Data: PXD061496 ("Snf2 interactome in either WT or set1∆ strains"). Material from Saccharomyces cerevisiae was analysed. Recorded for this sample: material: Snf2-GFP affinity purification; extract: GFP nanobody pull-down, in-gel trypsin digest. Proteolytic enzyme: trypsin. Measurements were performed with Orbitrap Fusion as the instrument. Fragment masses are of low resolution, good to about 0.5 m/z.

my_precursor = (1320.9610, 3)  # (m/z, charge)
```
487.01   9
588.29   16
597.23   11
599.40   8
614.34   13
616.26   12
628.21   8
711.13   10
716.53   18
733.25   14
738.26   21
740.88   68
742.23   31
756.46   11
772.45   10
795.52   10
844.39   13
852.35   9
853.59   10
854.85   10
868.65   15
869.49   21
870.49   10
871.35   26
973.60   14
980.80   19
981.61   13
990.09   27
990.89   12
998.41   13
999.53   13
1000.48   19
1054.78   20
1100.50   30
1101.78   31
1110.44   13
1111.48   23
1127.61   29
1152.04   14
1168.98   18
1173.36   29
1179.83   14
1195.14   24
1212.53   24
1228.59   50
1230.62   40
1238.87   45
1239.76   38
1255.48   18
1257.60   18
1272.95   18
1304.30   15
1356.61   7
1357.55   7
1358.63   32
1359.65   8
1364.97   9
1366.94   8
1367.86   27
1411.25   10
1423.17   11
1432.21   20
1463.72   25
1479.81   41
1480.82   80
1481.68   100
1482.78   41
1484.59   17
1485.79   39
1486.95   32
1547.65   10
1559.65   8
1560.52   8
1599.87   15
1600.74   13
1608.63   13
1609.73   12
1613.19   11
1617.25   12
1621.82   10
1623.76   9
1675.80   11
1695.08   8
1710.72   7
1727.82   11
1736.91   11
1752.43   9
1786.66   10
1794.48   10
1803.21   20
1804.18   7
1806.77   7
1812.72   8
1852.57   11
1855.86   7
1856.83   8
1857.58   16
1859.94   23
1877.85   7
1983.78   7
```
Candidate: FQALQQQQQQQQNQQQQNQQPQQQQ[Deamidated]QQQQNPK
Posterior probability: 30%
Not ruled out: FQALQQQQQQQQNQQQQNQQPQQQQQQ[Deamidated]QQNPK (prob. 20%); FQALQQQQQQQQNQQQQNQQPQQQQQQQQN[Deamidated]PK (prob. 15%); FQALQQQQQQQQNQQQQNQQPQQQQQ[Deamidated]QQQNPK (prob. 15%); anything else (prob. 20%)
Same sequence; the site is what is uncertain.
Organism: Saccharomyces cerevisiae
Fragment matches (first sequence):
1481.68,b24++
1480.82,y12
740.88,y12++
1228.59,b10
1238.87,y20++
742.23,y6
1100.50,b9
1127.61,y9
990.09,y16++
1463.72,y12-NH3
1255.48,y10
716.53,b6
1484.59,b12
588.29,b5
1608.63,y13
844.39,b7
1110.44,y9-NH3
614.34,y5
1609.73,y13 iso1
597.23,y5-NH3
1736.91,y14
852.35,y7-H2O
1559.65,y25++
628.21,y10++
1357.55,b11 iso1
1356.61,b11